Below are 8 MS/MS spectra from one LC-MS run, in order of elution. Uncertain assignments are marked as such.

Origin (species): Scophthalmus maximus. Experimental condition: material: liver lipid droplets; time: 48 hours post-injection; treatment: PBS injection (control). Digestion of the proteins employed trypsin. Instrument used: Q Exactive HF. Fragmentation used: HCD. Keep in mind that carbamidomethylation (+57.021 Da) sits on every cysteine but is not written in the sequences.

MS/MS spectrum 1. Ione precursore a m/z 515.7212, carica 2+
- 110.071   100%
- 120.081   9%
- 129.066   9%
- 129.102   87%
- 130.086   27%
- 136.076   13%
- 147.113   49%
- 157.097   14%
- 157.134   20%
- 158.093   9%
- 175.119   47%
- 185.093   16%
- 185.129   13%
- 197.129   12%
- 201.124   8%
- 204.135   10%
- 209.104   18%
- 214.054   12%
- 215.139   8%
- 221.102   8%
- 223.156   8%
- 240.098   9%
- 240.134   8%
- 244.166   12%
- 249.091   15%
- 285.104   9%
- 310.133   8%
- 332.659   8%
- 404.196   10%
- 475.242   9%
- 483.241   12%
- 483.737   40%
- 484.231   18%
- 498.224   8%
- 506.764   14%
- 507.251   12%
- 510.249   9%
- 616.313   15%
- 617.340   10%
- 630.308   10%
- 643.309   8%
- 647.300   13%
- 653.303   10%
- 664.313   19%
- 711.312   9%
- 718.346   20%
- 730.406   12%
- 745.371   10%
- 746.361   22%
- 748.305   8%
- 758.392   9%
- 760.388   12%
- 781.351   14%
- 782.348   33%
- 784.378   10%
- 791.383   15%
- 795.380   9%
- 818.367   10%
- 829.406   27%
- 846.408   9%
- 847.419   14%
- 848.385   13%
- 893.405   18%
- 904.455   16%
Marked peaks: 129.102 y1-H2O, 147.113 y1, 782.348 y7, 130.086 y1-NH3, 185.093 b2-CH4SO, 249.091 b2, 204.135 y2, 711.312 y6
Putative peptide: TM[Oxidation]AWM[Oxidation]SSGK [0.60]

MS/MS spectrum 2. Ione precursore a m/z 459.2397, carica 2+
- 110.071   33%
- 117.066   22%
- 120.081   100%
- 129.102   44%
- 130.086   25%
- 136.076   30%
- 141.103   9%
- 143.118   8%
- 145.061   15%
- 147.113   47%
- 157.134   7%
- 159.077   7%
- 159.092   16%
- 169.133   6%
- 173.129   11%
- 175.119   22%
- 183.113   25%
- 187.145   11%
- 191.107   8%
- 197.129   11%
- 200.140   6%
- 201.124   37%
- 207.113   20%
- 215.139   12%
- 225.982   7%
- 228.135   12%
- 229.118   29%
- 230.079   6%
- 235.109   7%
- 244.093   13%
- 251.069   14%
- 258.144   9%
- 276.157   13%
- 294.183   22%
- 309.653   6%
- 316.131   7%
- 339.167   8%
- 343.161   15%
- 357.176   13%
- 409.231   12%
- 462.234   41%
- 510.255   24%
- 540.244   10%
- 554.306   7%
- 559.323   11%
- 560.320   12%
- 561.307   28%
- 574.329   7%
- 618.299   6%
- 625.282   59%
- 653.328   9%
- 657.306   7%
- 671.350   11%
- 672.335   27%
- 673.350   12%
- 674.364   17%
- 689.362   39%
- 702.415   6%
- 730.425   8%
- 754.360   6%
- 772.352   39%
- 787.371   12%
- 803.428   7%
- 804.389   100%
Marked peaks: nothing assigned
Putative peptide: unknown

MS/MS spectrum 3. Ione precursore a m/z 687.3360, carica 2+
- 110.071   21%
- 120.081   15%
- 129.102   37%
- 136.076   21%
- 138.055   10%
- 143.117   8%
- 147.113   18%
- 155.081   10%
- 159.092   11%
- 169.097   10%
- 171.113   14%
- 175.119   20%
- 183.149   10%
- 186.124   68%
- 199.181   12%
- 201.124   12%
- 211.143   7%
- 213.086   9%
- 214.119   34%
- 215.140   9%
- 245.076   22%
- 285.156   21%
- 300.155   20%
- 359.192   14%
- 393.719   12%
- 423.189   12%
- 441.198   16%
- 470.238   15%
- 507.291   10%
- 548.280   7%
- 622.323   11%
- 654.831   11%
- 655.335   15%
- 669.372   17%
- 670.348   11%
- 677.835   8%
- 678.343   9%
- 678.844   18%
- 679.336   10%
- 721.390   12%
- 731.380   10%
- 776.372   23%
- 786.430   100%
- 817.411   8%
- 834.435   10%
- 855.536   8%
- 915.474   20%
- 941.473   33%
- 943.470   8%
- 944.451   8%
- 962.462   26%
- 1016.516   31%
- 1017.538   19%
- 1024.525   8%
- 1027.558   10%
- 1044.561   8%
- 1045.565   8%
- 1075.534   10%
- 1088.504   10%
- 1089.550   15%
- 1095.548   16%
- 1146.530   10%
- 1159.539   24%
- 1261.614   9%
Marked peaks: 186.124 a2, 129.102 y1-H2O, 214.119 b2, 941.473 y9, 1159.539 y11, 285.156 b3, 136.076 Y immonium, 147.113 y1, 1095.548 y11-CH4SO, 120.081 F immonium, 655.335 prec-CH4SO^2 13C, 721.390 y7, 201.124 y2-NH3, 622.323 y6, 654.831 prec-CH4SO^2, 1088.504 y10, 507.291 y5, 677.835 prec-H2O^2, 944.451 b10-CH4SO
Putative peptide: NVAM[Oxidation]GYVDAAFAK at M+1 [0.85]
Calculated mass: 1371.6493 Da | Share of listed intensity explained: 36% | Bonds covered: 7 of 12

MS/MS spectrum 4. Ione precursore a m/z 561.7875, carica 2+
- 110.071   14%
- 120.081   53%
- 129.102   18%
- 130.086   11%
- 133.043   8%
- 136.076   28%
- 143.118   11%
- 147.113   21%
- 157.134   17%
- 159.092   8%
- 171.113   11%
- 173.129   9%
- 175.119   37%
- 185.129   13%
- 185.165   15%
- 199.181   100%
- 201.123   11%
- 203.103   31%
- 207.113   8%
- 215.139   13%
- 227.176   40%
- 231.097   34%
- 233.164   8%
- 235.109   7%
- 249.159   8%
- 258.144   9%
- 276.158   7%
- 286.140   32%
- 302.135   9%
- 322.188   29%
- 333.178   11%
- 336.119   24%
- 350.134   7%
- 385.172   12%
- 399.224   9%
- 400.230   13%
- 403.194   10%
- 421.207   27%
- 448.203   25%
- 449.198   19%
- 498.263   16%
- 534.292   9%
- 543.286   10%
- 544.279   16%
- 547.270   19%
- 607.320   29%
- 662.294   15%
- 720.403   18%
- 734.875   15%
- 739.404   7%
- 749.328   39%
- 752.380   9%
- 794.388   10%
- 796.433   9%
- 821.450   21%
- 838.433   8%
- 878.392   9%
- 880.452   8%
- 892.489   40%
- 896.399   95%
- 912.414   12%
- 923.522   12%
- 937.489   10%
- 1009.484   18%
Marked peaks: 120.081 F immonium, 892.489 y8, 175.119 y1, 231.097 b2, 286.140 internal AVD, 203.103 a2, 607.320 y5, 322.188 y2, 821.450 y7, 720.403 y6, 385.172 b4-H2O, 399.224 internal IAVD, 302.135 b3
Putative peptide: TEATIAVDFR [0.80]

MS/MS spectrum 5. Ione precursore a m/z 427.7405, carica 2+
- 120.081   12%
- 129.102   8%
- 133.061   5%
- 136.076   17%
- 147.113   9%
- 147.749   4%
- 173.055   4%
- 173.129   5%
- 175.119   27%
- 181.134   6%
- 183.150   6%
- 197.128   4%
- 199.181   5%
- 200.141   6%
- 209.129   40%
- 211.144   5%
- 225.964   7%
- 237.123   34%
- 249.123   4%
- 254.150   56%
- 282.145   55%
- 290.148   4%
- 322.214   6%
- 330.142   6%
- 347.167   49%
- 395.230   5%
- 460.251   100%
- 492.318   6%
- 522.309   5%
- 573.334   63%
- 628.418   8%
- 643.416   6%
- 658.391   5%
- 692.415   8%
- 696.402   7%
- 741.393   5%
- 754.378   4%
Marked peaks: 460.251 y4, 282.145 internal PPS, 175.119 y1, 183.150 a2, 211.144 b2, 395.230 b4, 741.393 y7, 290.148 y2
Putative peptide: LPPSGLDR [0.60]

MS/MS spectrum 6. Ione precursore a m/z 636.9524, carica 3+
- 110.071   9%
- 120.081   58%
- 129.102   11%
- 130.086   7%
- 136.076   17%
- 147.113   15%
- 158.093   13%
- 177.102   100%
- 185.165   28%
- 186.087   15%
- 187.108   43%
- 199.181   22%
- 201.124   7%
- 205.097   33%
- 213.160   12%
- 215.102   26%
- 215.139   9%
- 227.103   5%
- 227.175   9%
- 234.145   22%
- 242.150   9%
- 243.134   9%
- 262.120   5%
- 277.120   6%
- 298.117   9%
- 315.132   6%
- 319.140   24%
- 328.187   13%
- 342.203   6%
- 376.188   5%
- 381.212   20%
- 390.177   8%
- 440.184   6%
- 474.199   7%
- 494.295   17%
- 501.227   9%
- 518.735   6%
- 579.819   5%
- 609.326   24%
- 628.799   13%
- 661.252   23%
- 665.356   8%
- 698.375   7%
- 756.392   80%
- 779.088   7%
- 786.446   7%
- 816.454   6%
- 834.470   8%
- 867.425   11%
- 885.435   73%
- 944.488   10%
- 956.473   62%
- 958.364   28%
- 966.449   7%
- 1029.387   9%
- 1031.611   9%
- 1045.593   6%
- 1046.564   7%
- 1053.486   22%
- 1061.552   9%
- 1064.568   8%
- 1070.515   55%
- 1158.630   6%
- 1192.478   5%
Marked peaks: nothing assigned
Putative peptide: no reliable match
Seems to contain ions of: GFNAEFDLFSK, 2+, precursor 637.81. Ions: 147.113 y1, 205.097 b2, 234.145 y2, 319.140 b3, 381.212 y3, 390.177 b4, 494.295 y4, 609.326 y5, 756.392 y6, 885.435 y7, 956.473 y8, 1070.515 y9

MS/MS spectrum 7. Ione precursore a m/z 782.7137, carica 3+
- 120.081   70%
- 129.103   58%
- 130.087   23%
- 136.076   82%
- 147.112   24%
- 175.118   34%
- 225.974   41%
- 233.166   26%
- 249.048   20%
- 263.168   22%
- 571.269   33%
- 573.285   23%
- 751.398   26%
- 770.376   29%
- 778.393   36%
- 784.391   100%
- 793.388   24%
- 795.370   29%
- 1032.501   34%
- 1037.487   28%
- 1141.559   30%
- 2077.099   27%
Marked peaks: nothing assigned
Putative peptide: no confident match

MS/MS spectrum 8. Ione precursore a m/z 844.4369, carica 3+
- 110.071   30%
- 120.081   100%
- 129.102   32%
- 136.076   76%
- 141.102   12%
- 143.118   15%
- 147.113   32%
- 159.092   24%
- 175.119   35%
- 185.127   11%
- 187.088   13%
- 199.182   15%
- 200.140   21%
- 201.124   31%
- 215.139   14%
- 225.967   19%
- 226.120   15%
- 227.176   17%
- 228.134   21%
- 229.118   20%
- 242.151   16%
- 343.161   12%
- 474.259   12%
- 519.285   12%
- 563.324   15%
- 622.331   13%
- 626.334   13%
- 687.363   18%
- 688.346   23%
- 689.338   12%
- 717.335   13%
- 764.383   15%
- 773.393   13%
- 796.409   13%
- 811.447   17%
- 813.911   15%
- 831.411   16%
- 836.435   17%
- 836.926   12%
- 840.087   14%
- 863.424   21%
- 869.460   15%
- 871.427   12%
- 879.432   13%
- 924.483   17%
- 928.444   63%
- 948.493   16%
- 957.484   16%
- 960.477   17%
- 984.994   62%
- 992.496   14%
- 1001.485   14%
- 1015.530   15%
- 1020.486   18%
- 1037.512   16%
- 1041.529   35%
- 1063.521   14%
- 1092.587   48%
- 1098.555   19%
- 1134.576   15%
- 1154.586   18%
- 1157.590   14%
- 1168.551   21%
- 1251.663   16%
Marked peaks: nothing assigned
Putative peptide: no peptide assigned